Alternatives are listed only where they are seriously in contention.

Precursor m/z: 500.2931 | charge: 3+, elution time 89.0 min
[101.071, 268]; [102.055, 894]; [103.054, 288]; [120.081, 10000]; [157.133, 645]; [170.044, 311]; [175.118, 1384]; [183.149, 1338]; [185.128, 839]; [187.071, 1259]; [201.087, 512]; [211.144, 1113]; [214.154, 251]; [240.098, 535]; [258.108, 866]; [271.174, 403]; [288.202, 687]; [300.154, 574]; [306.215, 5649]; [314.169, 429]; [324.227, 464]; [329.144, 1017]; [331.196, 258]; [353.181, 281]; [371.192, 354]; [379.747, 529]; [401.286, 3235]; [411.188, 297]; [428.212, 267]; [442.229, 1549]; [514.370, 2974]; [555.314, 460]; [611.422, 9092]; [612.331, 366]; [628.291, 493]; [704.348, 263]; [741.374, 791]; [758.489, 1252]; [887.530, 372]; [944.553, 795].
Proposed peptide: IAEQIGEFPLIIR
Confidence in the match: 99%
Not ruled out: none in contention
Modifications: none; Chemical formula: C70H115N17O19; Intensity explained: 96%; Precursor neutral mass: 1497.857 Da; Order not shown by the fragments: I1-A2
Assigned peaks: 175.118 = y1 +R, 288.202 = y2 +I, 401.286 = y3 +I, 514.370 = y4 +L, 611.422 = y5 +P, 306.215 = y5++, 758.489 = y6 +F, 379.747 = y6++, 887.530 = y7 +E, 944.553 = y8 +G, 185.128 = b2 +IA, 314.169 = b3 +E, 442.229 = b4 +Q, 555.314 = b5 +I, 612.331 = b6 +G, 741.374 = b7 +E, 271.174 = y2-NH3, 157.133 = a2, 183.149 = int. PL-CO, 187.071 = int. GE, 201.087 = int. AE, 211.144 = int. PL, 240.098 = int. EQ-H2O, 258.108 = int. EQ, 300.154 = int. IGE, 324.227 = int. PLI, 329.144 = int. AEQ, 353.181 = int. EQI-H2O, 371.192 = int. EQI, 428.212 = int. EQIG, 101.071 = imm. Q, 102.055 = imm. E, 120.081 = imm. F

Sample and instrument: Derived from Marchantia polymorpha. The sample: run type: fraction series; material: thallus with rhizoids; pooled conditions: Tak-1, Tak-2, Mpfer-1, Mpmri-1; extract: strong cation exchange fractionation; fraction: SCX fraction 8. The enzyme used for digestion was trypsin. MS/MS on Q Exactive Plus, fragmentation by HCD.